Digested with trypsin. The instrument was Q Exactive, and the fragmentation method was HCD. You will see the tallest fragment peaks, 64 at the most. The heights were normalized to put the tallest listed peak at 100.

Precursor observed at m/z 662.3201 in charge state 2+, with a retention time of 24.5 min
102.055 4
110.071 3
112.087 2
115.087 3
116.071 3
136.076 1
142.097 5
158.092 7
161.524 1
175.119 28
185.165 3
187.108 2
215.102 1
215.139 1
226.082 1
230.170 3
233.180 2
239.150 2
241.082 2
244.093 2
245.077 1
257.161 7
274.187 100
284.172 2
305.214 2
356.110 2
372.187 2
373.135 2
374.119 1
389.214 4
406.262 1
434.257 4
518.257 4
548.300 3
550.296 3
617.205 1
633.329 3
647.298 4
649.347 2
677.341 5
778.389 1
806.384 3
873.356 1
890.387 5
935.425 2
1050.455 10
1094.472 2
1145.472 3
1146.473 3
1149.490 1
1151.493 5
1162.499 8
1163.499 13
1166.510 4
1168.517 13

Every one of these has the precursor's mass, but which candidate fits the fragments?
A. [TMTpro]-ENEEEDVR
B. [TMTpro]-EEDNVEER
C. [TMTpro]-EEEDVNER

The peptide is [TMTpro]-ENEEEDVR (A). A count of matched b and y ions gives 12 for A, 3 for B and 3 for C.

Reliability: 99%
Peaks accounted for: 102.06 imm E; 112.09 imm R-NH3; 158.09 y1-NH3; 175.12 y1; 187.11 internal DV-CO; 215.10 internal DV; 226.08 internal NE-H2O; 244.09 internal NE; 245.08 internal ED; 257.16 y2-NH3; 274.19 y2; 305.21 cleaved tag; 356.11 internal EED-H2O; 372.19 y3-NH3; 373.14 internal NEE; 374.12 internal EED; 389.21 y3; 406.26 a1; 434.26 b1; 518.26 y4; 548.30 b2; 647.30 y5; 649.35 a3; 677.34 b3; 778.39 a4; 806.38 b4; 873.36 y7-NH3; 890.39 y7; 935.43 b5; 1050.46 b6